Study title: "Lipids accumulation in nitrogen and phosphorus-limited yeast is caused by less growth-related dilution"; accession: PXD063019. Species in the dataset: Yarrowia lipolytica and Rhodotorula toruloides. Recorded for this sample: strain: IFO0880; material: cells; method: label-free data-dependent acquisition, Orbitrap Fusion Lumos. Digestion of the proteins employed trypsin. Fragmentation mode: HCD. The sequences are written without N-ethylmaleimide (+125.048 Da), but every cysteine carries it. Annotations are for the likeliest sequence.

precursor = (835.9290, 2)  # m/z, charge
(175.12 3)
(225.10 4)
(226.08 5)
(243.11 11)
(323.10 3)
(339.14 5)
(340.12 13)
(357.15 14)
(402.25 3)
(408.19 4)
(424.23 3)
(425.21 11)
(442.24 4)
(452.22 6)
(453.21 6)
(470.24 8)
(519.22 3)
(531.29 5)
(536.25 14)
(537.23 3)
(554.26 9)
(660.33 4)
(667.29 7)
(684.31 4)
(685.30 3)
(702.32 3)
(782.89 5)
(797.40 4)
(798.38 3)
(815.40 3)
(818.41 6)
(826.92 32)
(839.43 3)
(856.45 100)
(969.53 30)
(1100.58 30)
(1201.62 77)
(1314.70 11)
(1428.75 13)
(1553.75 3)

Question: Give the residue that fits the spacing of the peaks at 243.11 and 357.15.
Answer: Gap 114.04: asparagine (N), residue mass 114.04.

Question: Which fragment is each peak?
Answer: 175.12 = y(1); 402.25 = y(3); 531.29 = y(4); 660.33 = y(5); 856.45 = y(7); 969.53 = y(8); 1100.58 = y(9); 1201.62 = y(10); 1314.70 = y(11); 1428.75 = y(12); 243.11 = b(2); 357.15 = b(3); 470.24 = b(4); 702.32 = b(6); 815.40 = b(7); 839.43 = y(7)-17; 225.10 = b(2)-18; 226.08 = b(2)-17; 339.14 = b(3)-18; 340.12 = b(3)-17; 452.22 = b(4)-18; 453.21 = b(4)-17; 554.26 = b(5)-17; 684.31 = b(6)-18; 685.30 = b(6)-17; 797.40 = b(7)-18; 798.38 = b(7)-17; 442.24 = a(4); 826.92 = prec-18(2+)

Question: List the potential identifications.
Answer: QNNITMLPVEEQVR (99%)

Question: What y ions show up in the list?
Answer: y1, y3, y4, y5, y7, y8, y9, y10, y11 and y12.